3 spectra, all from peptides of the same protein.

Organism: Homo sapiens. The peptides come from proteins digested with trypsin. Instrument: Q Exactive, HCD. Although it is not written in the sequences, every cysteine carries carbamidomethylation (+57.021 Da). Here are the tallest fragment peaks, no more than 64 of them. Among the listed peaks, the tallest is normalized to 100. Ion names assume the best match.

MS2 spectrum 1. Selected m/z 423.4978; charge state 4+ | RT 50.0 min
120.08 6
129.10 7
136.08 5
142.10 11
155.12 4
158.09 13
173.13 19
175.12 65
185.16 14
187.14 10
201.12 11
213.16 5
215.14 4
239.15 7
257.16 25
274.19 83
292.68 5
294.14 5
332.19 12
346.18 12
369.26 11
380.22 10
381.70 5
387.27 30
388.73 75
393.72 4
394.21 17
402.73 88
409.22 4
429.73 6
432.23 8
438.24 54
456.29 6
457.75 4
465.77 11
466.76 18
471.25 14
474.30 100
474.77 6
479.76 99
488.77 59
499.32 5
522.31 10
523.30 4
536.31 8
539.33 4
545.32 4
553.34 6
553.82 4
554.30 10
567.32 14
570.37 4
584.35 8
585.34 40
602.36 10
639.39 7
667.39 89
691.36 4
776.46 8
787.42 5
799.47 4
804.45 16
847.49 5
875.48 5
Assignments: y1 (175.12), y2 (274.19), y3 (387.27), y4 (474.30), y5 (602.36), y10^3+ (380.22), y11^3+ (409.22), b2 (213.16), b3 (369.26), b5 (553.34), b6 (667.39), b7 (804.45), b7^2+ (402.73), b8 (875.48), b8^2+ (438.24), b9^2+ (488.77), b10^2+ (545.32), y1-17 (158.09), y2-17 (257.16), y4-18 (456.29), y5-18 (584.35), y5-17 (585.34), y5-18^2+ (292.68), y7-17 (799.47), b7-17 (787.42), b7-18^2+ (393.72), b7-17^2+ (394.21), b8-17^2+ (429.73), b9-18^2+ (479.76), b10-18^2+ (536.31), a2 (185.16), a6 (639.39), a7 (776.46), a8 (847.49), internal-SI-28 (173.13), internal-TI-28 (187.14), internal-SI (201.12), internal-TI (215.14)
Suggested sequence: IVRPSNHATIQSIVR [near certain, 99%]

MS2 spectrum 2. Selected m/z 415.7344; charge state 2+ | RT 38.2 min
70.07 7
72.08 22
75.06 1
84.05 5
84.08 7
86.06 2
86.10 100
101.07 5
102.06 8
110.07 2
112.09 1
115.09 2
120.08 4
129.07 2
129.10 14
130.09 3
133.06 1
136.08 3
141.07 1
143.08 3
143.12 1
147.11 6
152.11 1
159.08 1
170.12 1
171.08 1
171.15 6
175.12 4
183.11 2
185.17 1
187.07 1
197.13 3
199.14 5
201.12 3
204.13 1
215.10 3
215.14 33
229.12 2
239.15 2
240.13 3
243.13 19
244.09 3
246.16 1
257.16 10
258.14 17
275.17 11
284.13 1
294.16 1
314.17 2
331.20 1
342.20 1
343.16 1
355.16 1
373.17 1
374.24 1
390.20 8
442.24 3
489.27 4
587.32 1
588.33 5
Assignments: y1 (147.11), y2 (275.17), y3 (390.20), y4 (489.27), y5 (588.33), b2 (243.13), b3 (342.20), y1-18 (129.10), y1-17 (130.09), y2-18 (257.16), y2-17 (258.14), y3-17 (373.17), a2 (215.14), internal-VV-28 (171.15), internal-VV (199.14), internal-EV-28 (201.12), internal-VD (215.10), internal-EV (229.12), internal-DQ (244.09), internal-VVD (314.17), internal-VDQ (343.16), immonium V (72.08), immonium E-18 (84.05), immonium K-17 (84.08), immonium L/I (86.10), immonium Q (101.07), immonium E (102.06)
Suggested sequence: LEVVDQK [near certain, 98%]

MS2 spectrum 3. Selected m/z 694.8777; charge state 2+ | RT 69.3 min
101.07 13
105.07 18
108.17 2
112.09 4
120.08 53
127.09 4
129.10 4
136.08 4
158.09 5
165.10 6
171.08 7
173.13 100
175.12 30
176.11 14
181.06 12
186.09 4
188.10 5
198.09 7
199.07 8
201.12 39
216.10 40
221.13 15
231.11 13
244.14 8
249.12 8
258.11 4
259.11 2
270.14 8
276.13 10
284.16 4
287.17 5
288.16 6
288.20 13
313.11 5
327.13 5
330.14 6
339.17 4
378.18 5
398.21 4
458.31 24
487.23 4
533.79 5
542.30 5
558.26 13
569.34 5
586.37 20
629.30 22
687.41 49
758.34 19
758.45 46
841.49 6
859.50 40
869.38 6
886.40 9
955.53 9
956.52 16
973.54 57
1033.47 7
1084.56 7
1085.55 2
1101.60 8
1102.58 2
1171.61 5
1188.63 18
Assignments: y1 (175.12), y2 (288.20), y4 (458.31), y5 (586.37), y6 (687.41), y7 (758.45), y8 (859.50), y9 (973.54), y10 (1101.60), y11 (1188.63), b2 (201.12), b3 (288.16), y1-17 (158.09), y5-17 (569.34), y8-18 (841.49), y9-18 (955.53), y9-17 (956.52), y10-17 (1084.56), y10-18^2+ (542.30), y11-17 (1171.61), b3-18 (270.14), b4-18 (398.21), a2 (173.13), internal-QG (186.09), internal-SQ-28 (188.10), internal-SQ-18 (198.09), internal-SQ (216.10), internal-SQN (330.14), immonium Q (101.07), immonium R-17 (112.09)
Suggested sequence: SLSQNTATQGLLR [near certain, 99%]

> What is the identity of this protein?
Growth/differentiation factor 10 (GDF10, P55107).

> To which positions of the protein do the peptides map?
LEVVDQK (106-112), SLSQNTATQGLLR (176-188), IVRPSNHATIQSIVR (416-430).

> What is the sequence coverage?
A total of 35 of 478 residues (7%).